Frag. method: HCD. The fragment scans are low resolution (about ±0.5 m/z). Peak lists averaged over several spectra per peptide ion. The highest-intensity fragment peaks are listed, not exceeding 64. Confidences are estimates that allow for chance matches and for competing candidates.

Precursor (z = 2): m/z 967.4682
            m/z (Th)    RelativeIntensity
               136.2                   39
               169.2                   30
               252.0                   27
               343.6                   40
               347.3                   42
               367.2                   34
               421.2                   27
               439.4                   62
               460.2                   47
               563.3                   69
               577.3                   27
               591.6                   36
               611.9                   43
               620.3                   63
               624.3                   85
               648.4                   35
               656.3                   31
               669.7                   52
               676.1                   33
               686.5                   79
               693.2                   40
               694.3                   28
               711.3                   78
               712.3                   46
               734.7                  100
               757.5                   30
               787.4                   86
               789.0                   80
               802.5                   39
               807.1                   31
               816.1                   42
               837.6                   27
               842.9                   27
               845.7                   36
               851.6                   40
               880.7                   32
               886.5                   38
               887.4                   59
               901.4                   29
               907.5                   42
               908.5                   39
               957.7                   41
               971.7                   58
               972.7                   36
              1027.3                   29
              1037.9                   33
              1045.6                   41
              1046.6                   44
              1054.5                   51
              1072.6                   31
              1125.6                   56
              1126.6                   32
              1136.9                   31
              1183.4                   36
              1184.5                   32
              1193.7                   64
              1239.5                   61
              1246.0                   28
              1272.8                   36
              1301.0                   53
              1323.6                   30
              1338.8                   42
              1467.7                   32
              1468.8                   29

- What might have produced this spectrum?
  NHDTGVSPVFAGGVEYAIT
Chance of being right: 99%

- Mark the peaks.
  1126.6 y11 | 252.0 b2 | 367.2 b3 | 624.3 b6 | 711.3 b7 | 907.5 b9 | 1054.5 b10 | 1125.6 b11 | 1239.5 b13 | 1467.7 b15 | 901.4 y18-H2O 2+ | 136.2 imm(Y) | 712.3 b7 iso1 | 1468.8 b15 iso1

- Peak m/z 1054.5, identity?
  m/z 1054.5 is assigned as b10, that is, the first 10 residues (NHDTGVSPVF), charge 1+.

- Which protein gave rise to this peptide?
  Outer membrane protein A (ompA, P0A910), residues 135 to 153.

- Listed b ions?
  b2, b3, b6, b7, b9, b10, b11, b13 and b15.

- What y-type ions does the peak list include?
  y11.